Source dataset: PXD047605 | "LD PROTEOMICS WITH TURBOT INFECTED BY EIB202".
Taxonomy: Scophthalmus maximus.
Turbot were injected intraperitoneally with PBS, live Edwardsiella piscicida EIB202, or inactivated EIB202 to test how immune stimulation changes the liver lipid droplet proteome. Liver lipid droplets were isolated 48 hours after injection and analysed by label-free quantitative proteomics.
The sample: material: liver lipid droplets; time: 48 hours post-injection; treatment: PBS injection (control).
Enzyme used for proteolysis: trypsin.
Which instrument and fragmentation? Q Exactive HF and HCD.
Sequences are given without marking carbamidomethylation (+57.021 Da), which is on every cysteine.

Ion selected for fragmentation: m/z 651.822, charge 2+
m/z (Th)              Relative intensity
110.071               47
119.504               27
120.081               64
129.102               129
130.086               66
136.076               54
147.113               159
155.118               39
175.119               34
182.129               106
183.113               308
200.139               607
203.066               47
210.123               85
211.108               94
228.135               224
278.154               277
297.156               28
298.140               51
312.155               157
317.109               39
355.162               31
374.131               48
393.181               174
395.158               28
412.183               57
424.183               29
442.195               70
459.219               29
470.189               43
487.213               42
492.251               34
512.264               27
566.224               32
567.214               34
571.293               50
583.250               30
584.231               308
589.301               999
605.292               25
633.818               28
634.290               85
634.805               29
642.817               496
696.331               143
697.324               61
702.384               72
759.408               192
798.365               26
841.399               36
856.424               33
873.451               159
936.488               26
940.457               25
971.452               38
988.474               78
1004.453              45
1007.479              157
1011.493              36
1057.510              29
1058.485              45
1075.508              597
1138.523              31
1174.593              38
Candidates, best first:
  QVSDNGLPVDMK, probability 99%
Modifications: none | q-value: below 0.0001 | Measured neutral mass: 1301.629 Da
Interpreted peaks: y1 = 147.113, y2 = 278.154, y3 = 393.181, y4 = 492.251, y5 = 589.301, y6 = 702.384, y7 = 759.408, y8 = 873.451, y9 = 988.474, y10 = 1075.508, b2 = 228.135, y1-H2O = 129.102, y1-NH3 = 130.086, y5-H2O = 571.293, y8-NH3 = 856.424, y9-NH3 = 971.452, y10-NH3 = 1058.485, b2-H2O = 210.123, b2-NH3 = 211.108, b3-H2O = 297.156, b3-NH3 = 298.140, b4-H2O = 412.183, b6-H2O = 583.250, b6-NH3 = 584.231, b7-H2O = 696.331, b10-H2O = 1007.479, b11-H2O = 1138.523, a2 = 200.139, precursor-H2O++ = 642.817, SD internal = 203.066, PVD internal = 312.155, SDN internal = 317.109, SDNG internal = 374.131